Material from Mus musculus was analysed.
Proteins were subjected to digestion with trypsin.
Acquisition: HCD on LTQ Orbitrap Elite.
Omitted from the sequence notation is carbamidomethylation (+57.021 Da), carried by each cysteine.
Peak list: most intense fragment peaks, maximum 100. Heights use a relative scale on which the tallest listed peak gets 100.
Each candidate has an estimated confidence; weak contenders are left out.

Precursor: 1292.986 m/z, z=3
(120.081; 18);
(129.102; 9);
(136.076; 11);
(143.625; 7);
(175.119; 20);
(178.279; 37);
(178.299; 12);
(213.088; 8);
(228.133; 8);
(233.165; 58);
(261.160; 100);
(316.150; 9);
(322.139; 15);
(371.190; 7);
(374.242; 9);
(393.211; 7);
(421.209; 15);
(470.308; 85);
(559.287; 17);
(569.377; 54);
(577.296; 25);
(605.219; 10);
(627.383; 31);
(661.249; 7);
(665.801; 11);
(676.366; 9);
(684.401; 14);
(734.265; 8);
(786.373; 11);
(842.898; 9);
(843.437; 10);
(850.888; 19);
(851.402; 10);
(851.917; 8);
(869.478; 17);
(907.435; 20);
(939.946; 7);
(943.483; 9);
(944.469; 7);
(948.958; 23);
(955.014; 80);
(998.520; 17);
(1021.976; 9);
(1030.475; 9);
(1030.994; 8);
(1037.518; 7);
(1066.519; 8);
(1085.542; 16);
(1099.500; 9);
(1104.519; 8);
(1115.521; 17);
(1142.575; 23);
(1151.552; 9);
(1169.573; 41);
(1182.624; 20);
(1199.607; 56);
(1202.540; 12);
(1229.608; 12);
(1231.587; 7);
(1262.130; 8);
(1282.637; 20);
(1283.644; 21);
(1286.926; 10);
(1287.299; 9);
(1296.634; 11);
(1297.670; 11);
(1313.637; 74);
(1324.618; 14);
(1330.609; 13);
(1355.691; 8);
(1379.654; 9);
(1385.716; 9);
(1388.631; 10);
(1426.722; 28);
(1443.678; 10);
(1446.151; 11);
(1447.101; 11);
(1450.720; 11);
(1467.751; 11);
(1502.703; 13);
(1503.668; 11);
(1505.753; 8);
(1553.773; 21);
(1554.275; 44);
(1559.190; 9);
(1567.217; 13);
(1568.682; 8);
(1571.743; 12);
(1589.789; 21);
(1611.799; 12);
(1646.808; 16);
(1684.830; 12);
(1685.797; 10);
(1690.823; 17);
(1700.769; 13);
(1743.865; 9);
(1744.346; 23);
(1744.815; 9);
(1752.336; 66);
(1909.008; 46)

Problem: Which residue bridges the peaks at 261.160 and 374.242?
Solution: It works out to 113.082, which fits leucine or isoleucine (L/I) (residue mass 113.084).

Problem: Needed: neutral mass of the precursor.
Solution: Using (m/z − 1.00728) × 3, the mass is 3875.936 Da.

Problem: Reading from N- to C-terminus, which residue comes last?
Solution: R = arginine.

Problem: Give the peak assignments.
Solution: [(120.08, "F immonium"), (136.08, "Y immonium"), (175.12, "y1"), (213.09, "int PD"), (228.13, "int LN"), (233.17, "a2"), (261.16, "b2"), (371.19, "int LQE"), (374.24, "b3"), (470.31, "y4"), (569.38, "y5"), (605.22, "int PDYND"), (684.40, "y6"), (869.48, "y8"), (998.52, "y9"), (1037.52, "b17^2"), (1085.54, "y10"), (1142.58, "y11"), (1199.61, "y12"), (1282.64, "b21^2"), (1287.30, "precursor-NH3^3"), (1296.63, "y13-NH3"), (1313.64, "y13"), (1385.72, "y25^2"), (1426.72, "y14"), (1589.79, "y15"), (1685.80, "b14-H2O"), (1690.82, "y16"), (1743.87, "b31-H2O^2"), (1744.35, "b31-NH3^2"), (1752.34, "y31^2")]

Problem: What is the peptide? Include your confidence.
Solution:
1. FLIPDYNDEIRQAQLQELTYLNGGSENADVPVVR (prob. 99%)
Further peaks fit a co-eluting peptide: SYAVVGVPPDVMGIGPAYAIPAALQK [z=2] - b3 322.14, b4 421.21, b6 577.30, y6 627.38, b7 676.37, y19 1909.01